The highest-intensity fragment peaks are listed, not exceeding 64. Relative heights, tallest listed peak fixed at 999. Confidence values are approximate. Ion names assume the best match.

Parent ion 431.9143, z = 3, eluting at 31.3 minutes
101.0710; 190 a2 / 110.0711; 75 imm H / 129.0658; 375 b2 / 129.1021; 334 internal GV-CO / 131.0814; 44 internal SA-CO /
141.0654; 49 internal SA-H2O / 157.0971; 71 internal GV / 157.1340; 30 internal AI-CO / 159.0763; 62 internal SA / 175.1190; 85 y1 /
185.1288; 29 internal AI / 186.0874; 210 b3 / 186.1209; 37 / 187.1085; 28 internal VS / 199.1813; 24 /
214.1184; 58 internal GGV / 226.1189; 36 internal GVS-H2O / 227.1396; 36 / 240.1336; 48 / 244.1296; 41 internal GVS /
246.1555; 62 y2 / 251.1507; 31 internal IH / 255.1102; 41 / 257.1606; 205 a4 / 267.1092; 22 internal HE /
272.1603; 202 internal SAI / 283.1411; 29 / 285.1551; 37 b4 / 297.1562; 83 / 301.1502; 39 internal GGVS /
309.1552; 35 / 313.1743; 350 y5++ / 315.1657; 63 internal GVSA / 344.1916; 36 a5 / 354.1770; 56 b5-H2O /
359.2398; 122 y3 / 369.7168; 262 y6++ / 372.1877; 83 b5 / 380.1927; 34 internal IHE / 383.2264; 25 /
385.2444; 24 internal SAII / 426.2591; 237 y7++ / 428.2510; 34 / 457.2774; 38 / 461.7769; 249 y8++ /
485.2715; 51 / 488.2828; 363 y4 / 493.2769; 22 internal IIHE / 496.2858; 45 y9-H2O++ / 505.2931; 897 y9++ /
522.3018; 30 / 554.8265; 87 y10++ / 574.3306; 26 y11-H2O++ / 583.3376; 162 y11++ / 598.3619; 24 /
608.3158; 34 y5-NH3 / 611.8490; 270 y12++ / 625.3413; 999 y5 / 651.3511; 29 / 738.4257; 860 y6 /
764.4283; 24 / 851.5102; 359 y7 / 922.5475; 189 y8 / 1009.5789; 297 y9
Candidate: AGGVSAIIHEIAR (prob. 99%)
PTMs: none
Elemental formula: C56H96N18O17
Calculated mass: 1292.7201 Da
Precursor mass error: +0.8 ppm
Share of listed intensity explained: 93%
Bond coverage: 12 of 12
Protein's organism: Akkermansia muciniphila
Precursor neutral mass: 1292.721 Da

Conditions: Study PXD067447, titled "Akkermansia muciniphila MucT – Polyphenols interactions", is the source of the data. Sample origin: Akkermansia muciniphila ATCC BAA-835. Experimental condition: strain: MucT (ATCC BAA-835); material: cells; medium: basal medium; treatment: vehicle control; time: 12 h. Digest: trypsin. The mass spectrometer used was Orbitrap Exploris 480, with HCD as the fragmentation method.